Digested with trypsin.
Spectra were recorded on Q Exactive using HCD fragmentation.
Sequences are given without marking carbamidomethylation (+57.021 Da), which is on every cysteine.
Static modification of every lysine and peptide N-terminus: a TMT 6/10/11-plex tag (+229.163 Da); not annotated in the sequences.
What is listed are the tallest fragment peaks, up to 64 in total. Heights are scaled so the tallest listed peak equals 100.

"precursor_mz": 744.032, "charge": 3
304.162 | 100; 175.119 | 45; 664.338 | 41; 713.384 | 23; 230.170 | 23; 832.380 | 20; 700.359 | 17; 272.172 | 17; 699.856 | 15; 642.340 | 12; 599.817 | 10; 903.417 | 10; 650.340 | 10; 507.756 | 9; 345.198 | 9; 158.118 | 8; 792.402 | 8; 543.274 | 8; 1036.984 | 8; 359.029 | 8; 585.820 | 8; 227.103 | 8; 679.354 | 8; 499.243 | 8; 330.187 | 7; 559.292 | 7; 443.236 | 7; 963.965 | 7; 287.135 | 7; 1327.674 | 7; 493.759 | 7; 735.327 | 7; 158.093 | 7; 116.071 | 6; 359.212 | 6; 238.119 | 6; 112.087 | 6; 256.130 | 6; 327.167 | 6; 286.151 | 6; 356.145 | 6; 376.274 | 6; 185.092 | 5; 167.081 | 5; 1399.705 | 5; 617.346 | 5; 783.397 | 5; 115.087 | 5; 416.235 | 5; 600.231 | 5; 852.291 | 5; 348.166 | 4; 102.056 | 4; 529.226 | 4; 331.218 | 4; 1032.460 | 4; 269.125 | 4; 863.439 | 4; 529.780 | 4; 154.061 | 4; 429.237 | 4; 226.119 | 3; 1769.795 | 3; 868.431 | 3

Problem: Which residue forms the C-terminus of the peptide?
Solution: Residue: arginine (R).

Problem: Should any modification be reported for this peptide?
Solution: The answer is no.

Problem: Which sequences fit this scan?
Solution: EGSRPEEALEAPSAASDER
Reliability: near certain, 99%

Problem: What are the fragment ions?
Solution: 102.056 (immonium E), 112.087 (immonium R-17), 158.093 (y(1)-17), 167.081 (internal PS-18), 175.119 (y(1)), 185.092 (internal PS), 227.103 (internal PE), 230.170 (intact tag), 238.119 (internal APS-18), 256.130 (internal APS), 286.151 (y(2)-18), 287.135 (y(2)-17), 304.162 (y(2)), 327.167 (internal APSA), 330.187 (b(4)^2+), 331.218 (a(1)), 356.145 (internal PEE), 359.212 (b(1)), 416.235 (b(2)), 443.236 (b(6)^2+), 499.243 (b(7)-17^2+), 507.756 (b(7)^2+), 529.226 (internal PSAASD), 543.274 (b(8)^2+), 599.817 (b(9)^2+), 642.340 (b(4)-17), 664.338 (b(10)^2+), 699.856 (b(11)^2+), 700.359 (b(11)^2+ isotope), 735.327 (y(7)), 832.380 (y(8)), 868.431 (b(6)-17), 903.417 (y(9)), 963.965 (b(17)^2+), 1032.460 (y(10)), 1327.674 (b(10))